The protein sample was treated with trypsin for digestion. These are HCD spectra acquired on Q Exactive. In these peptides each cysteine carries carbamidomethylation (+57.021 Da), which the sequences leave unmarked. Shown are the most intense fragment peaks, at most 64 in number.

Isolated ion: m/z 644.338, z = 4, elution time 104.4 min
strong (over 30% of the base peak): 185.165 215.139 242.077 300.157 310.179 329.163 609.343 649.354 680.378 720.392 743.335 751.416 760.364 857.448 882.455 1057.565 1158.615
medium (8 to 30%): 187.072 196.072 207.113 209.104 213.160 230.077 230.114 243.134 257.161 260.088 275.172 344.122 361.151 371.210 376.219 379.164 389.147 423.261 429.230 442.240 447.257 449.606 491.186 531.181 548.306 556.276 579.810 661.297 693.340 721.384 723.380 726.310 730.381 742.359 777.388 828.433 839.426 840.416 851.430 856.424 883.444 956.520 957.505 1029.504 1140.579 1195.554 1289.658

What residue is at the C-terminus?
Lysine (K).

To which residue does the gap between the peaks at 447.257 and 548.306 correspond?
The distance between the peaks is 101.049, which fits the residue mass of threonine (T), 101.048.

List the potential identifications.
VINDNFGIIEGLMTTVHATTATQK
Confidence: confident, 99%
Other possibilities: none close

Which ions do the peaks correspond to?
275.17 = y2 | 376.22 = y3 | 447.26 = y4 | 548.31 = y5 | 649.35 = y6 | 720.39 = y7 | 857.45 = y8 | 429.23 = y8^2+ | 956.52 = y9 | 1057.57 = y10 | 1158.62 = y11 | 579.81 = y11^2+ | 1289.66 = y12 | 730.38 = y14^2+ | 213.16 = b2 | 556.28 = b5 | 760.36 = b7 | 257.16 = y2-H2O | 840.42 = y8-NH3 | 721.38 = y14-H2O^2+ | 310.18 = b3-NH3 | 742.36 = b7-H2O | 743.34 = b7-NH3 | 856.42 = b8-NH3 | 185.17 = a2 | 187.07 = int(EG) | 209.10 = int(HA) | 215.14 = int(IE-CO) | 230.08 = int(ND) | 230.11 = int(TQ) | 243.13 = int(IE) | 300.16 = int(IEG) | 344.12 = int(NDN) | 491.19 = int(NDNF)

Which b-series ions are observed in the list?
b2, b5 and b7.